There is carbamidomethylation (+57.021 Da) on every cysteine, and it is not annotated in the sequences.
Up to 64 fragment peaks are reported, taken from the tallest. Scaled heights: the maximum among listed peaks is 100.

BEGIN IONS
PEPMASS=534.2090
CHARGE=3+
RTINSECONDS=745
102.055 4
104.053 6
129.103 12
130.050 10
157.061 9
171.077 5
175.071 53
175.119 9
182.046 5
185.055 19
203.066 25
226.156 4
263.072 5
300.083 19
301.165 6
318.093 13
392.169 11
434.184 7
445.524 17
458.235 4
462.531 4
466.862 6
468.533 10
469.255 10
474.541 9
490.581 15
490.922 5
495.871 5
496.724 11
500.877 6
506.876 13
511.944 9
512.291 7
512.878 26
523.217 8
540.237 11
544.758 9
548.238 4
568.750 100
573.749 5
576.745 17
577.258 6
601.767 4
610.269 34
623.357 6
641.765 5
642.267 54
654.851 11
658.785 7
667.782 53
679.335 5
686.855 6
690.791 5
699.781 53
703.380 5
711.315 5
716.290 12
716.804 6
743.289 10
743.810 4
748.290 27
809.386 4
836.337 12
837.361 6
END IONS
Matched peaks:
- y1, 175.119
- y3, 392.169
- y4, 523.217
- y7, 836.337
- y8(2+), 496.724
- y9(2+), 540.237
- y10(2+), 568.750
- y11(2+), 642.267
- y12(2+), 699.781
- y13(2+), 743.289
- y13(3+), 495.871
- b2, 203.066
- b3, 318.093
- y11-64(2+), 610.269
- y12-64(2+), 667.782
- b2-18, 185.055
- b3-18, 300.083
- a2, 175.071
- parent-64(3+), 512.878
- internal-DM[Oxidation], 263.072
- imm. E, 102.055
- imm. M, 104.053
Best hit: DSDM[Oxidation]GSRPESMGCR
ID confidence: firm, 99%
Modifications: oxidation on M4 | Mass error: -1.5 ppm | Matched intensity: 62% | Cleavages seen: 10 of 13 | Order not shown by the fragments: P8-S10, G12-C13

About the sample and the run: The sample was sourced from Homo sapiens. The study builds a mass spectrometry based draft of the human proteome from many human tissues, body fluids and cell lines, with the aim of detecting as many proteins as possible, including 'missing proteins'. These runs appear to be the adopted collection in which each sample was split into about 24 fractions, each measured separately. Protein extracts digested with trypsin, each sample separated into about 24 fractions, analysed by nanoLC-MS/MS on LTQ Orbitrap Velos or LTQ Orbitrap Elite. The proteins underwent trypsin digestion. These are HCD spectra.